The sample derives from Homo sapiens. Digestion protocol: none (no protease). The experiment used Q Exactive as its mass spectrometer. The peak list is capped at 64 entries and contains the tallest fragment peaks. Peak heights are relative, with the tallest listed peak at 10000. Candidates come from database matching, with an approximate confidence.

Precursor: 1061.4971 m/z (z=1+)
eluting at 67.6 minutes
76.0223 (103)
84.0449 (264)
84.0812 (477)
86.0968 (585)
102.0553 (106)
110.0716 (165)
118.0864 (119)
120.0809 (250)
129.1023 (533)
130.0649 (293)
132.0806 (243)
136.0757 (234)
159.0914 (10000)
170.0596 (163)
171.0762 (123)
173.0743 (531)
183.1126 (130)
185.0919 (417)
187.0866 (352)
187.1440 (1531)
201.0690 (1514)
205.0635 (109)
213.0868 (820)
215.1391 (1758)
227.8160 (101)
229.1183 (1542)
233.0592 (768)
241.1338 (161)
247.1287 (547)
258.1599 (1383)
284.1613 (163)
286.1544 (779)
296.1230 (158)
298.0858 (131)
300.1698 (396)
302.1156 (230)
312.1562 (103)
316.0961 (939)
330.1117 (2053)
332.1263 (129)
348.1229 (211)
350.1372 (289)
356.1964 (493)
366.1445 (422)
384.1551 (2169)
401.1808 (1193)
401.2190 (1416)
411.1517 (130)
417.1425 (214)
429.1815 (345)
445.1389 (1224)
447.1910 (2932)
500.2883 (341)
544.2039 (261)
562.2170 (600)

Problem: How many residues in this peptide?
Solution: 9 residues in total.

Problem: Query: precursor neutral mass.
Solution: Taking the proton mass 1.00728 off the m/z and then multiplying by 1 gives 1060.490 Da.

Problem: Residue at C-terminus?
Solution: It is valine (V).

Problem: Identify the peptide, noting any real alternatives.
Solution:
- TLWVDPCEV	confident

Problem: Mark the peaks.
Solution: imm. W (159.09); y4 (447.19); internal PCE (330.11); b2 (215.14); y2-H2O (229.12); a2 (187.14); internal PC (201.07); b3 (401.22); internal WV-CO (258.16); internal DPCE (445.14); internal WVD (401.18); internal DPC (316.10); internal DP (213.09); internal WV (286.15); internal CE (233.06); y5 (562.22); imm. L/I (86.10); y2 (247.13); internal PC-CO (173.07); internal DP-CO (185.09); internal LW (300.17); y4-H2O (429.18); b4 (500.29); y3 (350.14); imm. E-H2O (84.04); y5-H2O (544.20); y3-H2O (332.13); y1 (118.09); internal CE-CO (205.06); imm. E (102.06); internal VDP (312.16)

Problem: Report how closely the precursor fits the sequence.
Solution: By calculation the m/z is 1061.4972, which means an error of -0.1 ppm.